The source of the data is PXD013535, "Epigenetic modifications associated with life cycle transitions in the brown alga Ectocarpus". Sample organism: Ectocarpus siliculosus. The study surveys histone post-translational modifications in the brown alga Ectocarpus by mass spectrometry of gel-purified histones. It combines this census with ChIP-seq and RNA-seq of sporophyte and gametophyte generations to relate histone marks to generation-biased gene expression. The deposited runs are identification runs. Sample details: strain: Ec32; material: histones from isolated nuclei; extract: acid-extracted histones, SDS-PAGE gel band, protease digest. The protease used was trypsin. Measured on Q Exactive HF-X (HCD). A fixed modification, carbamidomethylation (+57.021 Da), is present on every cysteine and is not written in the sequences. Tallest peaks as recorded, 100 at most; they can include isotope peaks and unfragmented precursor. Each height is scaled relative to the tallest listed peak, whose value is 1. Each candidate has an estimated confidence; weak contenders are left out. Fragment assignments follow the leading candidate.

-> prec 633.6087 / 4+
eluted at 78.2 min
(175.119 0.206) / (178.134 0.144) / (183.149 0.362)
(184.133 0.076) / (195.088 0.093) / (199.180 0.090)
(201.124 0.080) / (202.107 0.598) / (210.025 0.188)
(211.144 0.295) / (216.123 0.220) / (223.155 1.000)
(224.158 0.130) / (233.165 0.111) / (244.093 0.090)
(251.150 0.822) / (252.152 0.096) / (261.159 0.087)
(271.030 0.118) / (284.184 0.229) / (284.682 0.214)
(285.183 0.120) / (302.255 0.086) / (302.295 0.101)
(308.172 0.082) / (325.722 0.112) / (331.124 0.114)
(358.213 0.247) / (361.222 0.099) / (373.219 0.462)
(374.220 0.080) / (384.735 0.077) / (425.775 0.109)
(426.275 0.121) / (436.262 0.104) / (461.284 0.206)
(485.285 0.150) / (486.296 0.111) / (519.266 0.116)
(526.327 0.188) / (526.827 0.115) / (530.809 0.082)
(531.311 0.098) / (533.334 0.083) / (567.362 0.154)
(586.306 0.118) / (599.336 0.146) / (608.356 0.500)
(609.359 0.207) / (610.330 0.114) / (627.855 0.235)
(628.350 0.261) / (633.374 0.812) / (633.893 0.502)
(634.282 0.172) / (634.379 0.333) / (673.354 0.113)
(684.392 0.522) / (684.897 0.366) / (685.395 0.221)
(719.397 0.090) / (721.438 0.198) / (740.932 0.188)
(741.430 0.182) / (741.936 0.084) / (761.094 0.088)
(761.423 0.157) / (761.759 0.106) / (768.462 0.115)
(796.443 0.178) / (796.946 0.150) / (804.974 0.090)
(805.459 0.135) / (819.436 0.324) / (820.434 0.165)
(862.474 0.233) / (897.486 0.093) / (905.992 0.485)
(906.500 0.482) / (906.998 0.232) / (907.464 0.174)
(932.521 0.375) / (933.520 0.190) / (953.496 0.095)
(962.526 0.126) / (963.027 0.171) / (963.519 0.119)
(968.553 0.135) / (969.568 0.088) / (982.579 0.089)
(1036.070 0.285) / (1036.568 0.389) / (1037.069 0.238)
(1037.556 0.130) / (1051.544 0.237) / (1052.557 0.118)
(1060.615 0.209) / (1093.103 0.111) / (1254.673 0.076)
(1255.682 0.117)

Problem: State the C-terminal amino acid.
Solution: Arginine, symbol R.

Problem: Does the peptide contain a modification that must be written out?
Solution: Negative.

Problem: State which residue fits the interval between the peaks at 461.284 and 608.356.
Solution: Difference 147.072, in line with phenylalanine (F) (residue mass 147.068).

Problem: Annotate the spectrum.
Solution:
223.155 a2
251.150 b2
684.392 y12 2+
608.356 b5
905.992 y16 2+
906.500 y16 2+ iso1
373.219 y3
1036.568 y18 2+ iso1
932.521 y8
684.897 y12 2+ iso1
183.149 internal IP-CO
819.436 y7
211.144 internal IP
1036.070 y18 2+
358.213 internal PLF
1037.069 y18 2+ iso2
1051.544 b9
627.855 y11 2+
862.474 y15 2+
906.998 y16 2+ iso2
685.395 y12 2+ iso2
1060.615 y9
609.359 b5 iso1
461.284 b4
175.119 y1
721.438 b6
933.520 y8 iso1
740.932 y13 2+
741.430 y13 2+ iso1
796.443 y14-NH3 2+
963.027 y17 2+ iso1
820.434 y7 iso1
761.423 y20 3+ iso1
796.946 y14-NH3 2+ iso1
599.336 y10 2+
224.158 a2 iso1
962.526 y17 2+
1052.557 b9 iso1
331.124 internal SDQ
673.354 internal PLFISD
486.296 y4
233.165 internal LF-CO
761.759 y20 3+ iso2
361.222 b6 2+
531.311 y9 2+ iso1
252.152 b2 iso1
195.088 internal GH
897.486 y16-NH3 2+
244.093 internal DQ
804.974 y14 2+
761.094 y20 3+
261.159 internal LF
741.936 y13 2+ iso2
308.172 internal IGH
530.809 y9 2+
201.124 internal IS
374.220 y3 iso1

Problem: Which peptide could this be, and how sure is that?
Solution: HIPLFISDQIIGHKLGEFIPTR
How sure: secure

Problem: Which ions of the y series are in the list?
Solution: y1, y3, y4, y7, y8, y9, y10, y11, y12, y13, y14, y15, y16, y17, y18 and y20.

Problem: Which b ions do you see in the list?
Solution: b2, b4, b5, b6 and b9.

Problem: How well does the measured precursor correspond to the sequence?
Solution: Calc. m/z 633.6088, error -0.1 ppm.